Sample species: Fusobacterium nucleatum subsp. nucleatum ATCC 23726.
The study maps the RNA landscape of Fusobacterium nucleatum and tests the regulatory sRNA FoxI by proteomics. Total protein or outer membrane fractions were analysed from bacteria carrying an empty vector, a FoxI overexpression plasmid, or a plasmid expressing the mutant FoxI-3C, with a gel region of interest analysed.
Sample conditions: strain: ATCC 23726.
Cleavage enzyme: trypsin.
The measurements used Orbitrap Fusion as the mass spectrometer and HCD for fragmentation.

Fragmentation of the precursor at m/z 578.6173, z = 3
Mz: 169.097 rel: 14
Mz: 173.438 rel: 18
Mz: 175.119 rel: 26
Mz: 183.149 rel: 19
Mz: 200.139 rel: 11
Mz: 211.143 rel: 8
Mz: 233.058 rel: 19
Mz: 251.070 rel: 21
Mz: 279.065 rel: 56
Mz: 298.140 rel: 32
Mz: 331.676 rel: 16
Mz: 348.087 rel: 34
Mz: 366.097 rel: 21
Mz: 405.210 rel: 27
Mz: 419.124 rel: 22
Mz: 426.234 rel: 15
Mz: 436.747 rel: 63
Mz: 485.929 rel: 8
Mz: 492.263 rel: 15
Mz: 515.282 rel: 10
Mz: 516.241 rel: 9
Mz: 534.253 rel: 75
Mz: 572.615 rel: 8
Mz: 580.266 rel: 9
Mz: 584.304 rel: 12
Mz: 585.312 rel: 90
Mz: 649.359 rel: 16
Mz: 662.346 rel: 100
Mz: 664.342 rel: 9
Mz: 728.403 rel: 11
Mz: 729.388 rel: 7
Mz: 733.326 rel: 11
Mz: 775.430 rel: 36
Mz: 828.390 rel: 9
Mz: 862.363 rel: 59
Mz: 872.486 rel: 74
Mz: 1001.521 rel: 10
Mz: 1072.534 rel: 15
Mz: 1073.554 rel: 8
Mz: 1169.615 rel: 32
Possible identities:
  M[Dioxidation]DSAKPAEPLKETER	0.90
Modified residues: dioxidation on M1 | Calculated monoisotopic mass: 1732.8302 Da | Share of listed intensity explained: 89% | Cleavages seen: 11 of 14 | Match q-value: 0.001 | From protein: Cell division protein FtsZ (ftsZ, D5RBA6) | Residues: 327-341 | Organism: Fusobacterium nucleatum | Measured neutral mass: 1732.830 Da | Order not fixed by the main ion series: M1-D2, P6-A7, T13-E14
Marked peaks: 662.346 = y5; 585.312 = y10^2; 534.253 = y4; 872.486 = y7; 436.747 = y7^2; 862.363 = b8; 279.065 = b2; 775.430 = y6; 348.087 = b3-H2O; 1169.615 = y10; 298.140 = PAE internal; 405.210 = y3; 175.119 = y1; 419.124 = b4-H2O; 251.070 = a2; 366.097 = b3; 183.149 = PL-CO internal; 649.359 = y11^2; 331.676 = y5^2; 492.263 = y8-H2O^2; 426.234 = KPAE internal; 169.097 = PA internal; 200.139 = AK internal; 728.403 = y13^2; 733.326 = b7; 1001.521 = y8; 516.241 = y4-H2O; 211.143 = PL internal; 572.615 = precursor-H2O^3; 485.929 = y13^3